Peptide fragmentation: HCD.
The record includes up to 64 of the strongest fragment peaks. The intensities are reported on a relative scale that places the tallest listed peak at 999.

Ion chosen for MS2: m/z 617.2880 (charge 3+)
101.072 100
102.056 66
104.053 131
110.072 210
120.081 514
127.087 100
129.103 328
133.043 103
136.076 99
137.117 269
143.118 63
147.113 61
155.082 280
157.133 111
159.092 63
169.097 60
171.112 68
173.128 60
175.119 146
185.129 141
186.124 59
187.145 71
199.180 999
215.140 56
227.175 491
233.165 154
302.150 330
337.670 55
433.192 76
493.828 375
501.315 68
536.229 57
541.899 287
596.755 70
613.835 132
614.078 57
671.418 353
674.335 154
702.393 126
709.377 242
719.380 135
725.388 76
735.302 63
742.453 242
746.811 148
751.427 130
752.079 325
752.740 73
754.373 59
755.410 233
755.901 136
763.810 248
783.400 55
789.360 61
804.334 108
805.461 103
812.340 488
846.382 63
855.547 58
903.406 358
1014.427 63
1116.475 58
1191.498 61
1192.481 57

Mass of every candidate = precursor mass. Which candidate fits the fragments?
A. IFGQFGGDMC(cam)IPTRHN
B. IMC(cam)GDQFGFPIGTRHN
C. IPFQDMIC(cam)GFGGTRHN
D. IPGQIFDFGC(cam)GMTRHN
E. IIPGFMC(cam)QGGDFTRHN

The answer is E.

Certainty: 0.99
Interpreted peaks:
- imm. Q, 101.072
- imm. M, 104.053
- imm. H, 110.072
- imm. F, 120.081
- imm. C(cam), 133.043
- a2+, 199.180
- b2+, 227.175
- internal-PGF, 302.150
- y5++, 337.670
- y14+++, 541.899
- y5+, 674.335
- y12++, 735.302
- y13++, 763.810
- y6+, 789.360
- y14++, 812.340
- y7+, 846.382
- y8+, 903.406
- y9-NH3+, 1014.427
- y10+, 1191.498